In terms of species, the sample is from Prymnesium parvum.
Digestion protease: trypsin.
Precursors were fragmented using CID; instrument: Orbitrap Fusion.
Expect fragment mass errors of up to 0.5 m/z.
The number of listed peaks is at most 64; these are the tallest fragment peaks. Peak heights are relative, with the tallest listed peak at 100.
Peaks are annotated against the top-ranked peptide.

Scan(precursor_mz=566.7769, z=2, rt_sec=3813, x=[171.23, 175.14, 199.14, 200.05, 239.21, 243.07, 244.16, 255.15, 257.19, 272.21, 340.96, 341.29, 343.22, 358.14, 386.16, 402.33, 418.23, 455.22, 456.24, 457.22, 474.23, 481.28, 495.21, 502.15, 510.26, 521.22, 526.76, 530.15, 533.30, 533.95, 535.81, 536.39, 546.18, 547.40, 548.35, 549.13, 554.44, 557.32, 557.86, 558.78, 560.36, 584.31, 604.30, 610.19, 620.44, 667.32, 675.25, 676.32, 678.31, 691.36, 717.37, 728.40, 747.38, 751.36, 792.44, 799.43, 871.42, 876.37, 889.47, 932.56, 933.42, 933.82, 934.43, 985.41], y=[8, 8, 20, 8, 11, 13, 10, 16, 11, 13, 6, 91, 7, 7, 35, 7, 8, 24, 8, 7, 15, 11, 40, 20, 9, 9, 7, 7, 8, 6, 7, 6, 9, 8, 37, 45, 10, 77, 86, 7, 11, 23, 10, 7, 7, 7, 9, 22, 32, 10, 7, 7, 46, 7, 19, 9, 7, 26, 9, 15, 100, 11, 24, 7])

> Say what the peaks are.
| m/z | ion |
|---|---|
| 239.21 | b2-H2O |
| 244.16 | y2 |
| 257.19 | b2 |
| 341.29 | y3 |
| 358.14 | a3 |
| 386.16 | b3 |
| 455.22 | y4 |
| 456.24 | y4+i |
| 495.21 | y8²⁺ |
| 521.22 | a4 |
| 549.13 | b4 |
| 557.86 | precursor-H2O²⁺ |
| 584.31 | y5 |
| 678.31 | b5 |
| 747.38 | y6 |
| 792.44 | b6 |
| 871.42 | b7-H2O |
| 876.37 | y7 |
| 889.47 | b7 |

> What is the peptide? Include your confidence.
[Acetyl]-TLEYENPPK (prob. 0.99)

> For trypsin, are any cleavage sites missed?
The peptide contains none.

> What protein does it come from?
UDP-glucose 6-dehydrogenase (AB1Y20_001704, A0AB34K8I3), residues 2 to 10.

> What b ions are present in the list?
b2, b3, b4, b5, b6 and b7.

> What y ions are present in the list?
y2, y3, y4, y5, y6, y7 and y8.